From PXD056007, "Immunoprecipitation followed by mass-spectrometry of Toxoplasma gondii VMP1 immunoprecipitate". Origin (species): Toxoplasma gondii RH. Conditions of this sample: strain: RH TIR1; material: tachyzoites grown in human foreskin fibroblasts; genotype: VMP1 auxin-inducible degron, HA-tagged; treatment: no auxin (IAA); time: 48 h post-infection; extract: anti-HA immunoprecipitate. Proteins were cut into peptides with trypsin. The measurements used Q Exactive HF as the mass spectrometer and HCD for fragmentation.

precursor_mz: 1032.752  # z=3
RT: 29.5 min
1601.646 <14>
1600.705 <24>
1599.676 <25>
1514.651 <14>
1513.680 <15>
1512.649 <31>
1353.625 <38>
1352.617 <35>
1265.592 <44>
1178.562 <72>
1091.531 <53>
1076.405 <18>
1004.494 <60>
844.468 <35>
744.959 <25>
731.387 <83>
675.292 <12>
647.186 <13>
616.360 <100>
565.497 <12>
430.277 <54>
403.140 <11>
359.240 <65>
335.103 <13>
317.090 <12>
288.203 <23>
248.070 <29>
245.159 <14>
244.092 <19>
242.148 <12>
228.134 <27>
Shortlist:
#1 GGLQGC[Carbamidomethyl]TC[Carbamidomethyl]GANSSSC[Carbamidomethyl]SC[Carbamidomethyl]SSSSC[Carbamidomethyl]IDWAALR, near certain, 99%
Elemental formula: C118H190N40O48S5; Calculated monoisotopic mass: 3095.2260 Da; Intensity explained: 82%
Assignments: 228.134 is b3, 242.148 is internal LQ, 248.070 is internal SC[Carbamidomethyl], 288.203 is y2, 317.090 is internal SSC[Carbamidomethyl]-H2O, 335.103 is internal SSC[Carbamidomethyl], 359.240 is y3, 403.140 is internal C[Carbamidomethyl]GAN, 430.277 is y4, 616.360 is y5, 731.387 is y6, 844.468 is y7, 1004.494 is y8, 1091.531 is y9, 1178.562 is y10, 1265.592 is y11, 1352.617 is y12, 1353.625 is y12 isotope, 1512.649 is y13, 1599.676 is y14